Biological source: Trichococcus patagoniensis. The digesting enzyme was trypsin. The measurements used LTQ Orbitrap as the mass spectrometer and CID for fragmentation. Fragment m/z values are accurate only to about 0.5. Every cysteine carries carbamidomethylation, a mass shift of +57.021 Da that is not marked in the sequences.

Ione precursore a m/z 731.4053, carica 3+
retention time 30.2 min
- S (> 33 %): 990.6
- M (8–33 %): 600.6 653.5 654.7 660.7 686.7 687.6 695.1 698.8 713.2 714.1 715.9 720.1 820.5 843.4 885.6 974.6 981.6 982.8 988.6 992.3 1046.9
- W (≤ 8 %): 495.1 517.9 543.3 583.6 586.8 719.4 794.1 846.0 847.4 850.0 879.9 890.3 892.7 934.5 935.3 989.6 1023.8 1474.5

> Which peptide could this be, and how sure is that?
VLGGSNRKFAGIGDTIVCTVK (99%)

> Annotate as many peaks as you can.
- 990.6: y19 2+
- 660.7: y19 3+
- 992.3: y9
- 698.8: y20 3+
- 843.4: b17 2+
- 686.7: b14 2+
- 600.6: b12 2+
- 820.5: y7
- 1046.9: y20 2+
- 981.6: y19-H2O 2+
- 719.4: y6
- 794.1: b16 2+
- 890.3: y16 2+
- 1023.8: b20 2+

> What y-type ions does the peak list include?
y6, y7, y9, y16, y19 and y20.

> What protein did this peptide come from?
Large ribosomal subunit protein uL14 (rplN, A0A2T5IP84), residues 24 to 44.

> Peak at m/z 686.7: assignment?
m/z 686.7 corresponds to b14 2+, i.e. the first 14 residues (VLGGSNRKFAGIGD), charge 2+.